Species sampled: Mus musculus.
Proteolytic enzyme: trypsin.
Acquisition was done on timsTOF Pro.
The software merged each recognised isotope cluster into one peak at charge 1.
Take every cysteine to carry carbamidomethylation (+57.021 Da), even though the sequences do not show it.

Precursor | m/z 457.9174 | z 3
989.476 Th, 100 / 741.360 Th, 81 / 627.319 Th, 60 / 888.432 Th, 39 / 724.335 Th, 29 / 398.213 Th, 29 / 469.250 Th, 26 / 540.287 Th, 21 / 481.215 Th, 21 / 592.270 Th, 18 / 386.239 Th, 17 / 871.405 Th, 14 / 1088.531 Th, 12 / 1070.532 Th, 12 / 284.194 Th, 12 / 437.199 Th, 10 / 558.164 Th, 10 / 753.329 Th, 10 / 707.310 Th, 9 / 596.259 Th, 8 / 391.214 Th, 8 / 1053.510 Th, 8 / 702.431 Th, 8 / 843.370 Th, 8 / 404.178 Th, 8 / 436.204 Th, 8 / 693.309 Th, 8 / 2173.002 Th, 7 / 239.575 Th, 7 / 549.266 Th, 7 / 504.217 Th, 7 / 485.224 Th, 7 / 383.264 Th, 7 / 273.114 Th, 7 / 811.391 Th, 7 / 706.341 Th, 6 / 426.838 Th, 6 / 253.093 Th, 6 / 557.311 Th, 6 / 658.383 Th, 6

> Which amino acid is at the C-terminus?
K, that is, lysine.

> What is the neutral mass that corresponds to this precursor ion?
1370.730 Da, from (m/z − 1.00728) × 3.

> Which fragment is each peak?
398.213: y_3; 469.250: y_4; 540.287: y_5; 627.319: y_6; 741.360: y_7; 888.432: y_8; 989.476: y_9; 284.194: b_3; 383.264: b_4; 724.335: y_7-17; 871.405: y_8-17; 436.204: y_8-17^2; 1070.532: y_10-18

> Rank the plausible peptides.
VALVTFNSAAHNK
Assignment confidence: very strong